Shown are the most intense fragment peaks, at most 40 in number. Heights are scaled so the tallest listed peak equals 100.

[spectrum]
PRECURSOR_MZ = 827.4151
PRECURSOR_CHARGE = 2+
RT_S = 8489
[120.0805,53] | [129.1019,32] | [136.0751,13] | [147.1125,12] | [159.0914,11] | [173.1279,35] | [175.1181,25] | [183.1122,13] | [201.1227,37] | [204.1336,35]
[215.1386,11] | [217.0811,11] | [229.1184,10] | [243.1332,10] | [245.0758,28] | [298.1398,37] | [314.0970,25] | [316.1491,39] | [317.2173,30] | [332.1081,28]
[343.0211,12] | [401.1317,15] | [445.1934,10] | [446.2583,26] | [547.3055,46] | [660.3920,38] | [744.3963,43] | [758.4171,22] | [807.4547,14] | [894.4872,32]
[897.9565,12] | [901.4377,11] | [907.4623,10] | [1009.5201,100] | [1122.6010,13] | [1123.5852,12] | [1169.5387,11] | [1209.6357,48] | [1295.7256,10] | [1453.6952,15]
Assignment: LSDESLDSFLTELGK
Estimated confidence: 0.99
Formula: C72H116N16O28; Calculated monoisotopic mass: 1652.8145 Da; Bond coverage: 13 of 14; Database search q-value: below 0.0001; Residues the ladder does not order: L1-S2
Ions assigned:
- 147.1125: y1
- 204.1336: y2
- 317.2173: y3
- 446.2583: y4
- 547.3055: y5
- 660.3920: y6
- 807.4547: y7
- 894.4872: y8
- 1009.5201: y9
- 1122.6010: y10
- 1209.6357: y11
- 1453.6952: y13
- 201.1227: b2
- 316.1491: b3
- 445.1934: b4
- 129.1019: y1-H2O
- 183.1122: b2-H2O
- 298.1398: b3-H2O
- 173.1279: a2
- 215.1386: internal-LT
- 217.0811: internal-ES
- 229.1184: internal-LD
- 243.1332: internal-EL
- 245.0758: internal-DE
- 314.0970: internal-SDE-H2O
- 332.1081: internal-SDE
- 120.0805: imm. F

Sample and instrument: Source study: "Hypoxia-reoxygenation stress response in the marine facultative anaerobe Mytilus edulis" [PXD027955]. The material is from Mytilus edulis. Sample details: material: digestive gland mitochondria; extract: phosphoprotein enrichment; treatment: hypoxia-reoxygenation (10 min anoxia, 15 min reoxygenation). Proteins were subjected to digestion with trypsin. Spectra were acquired on Q Exactive.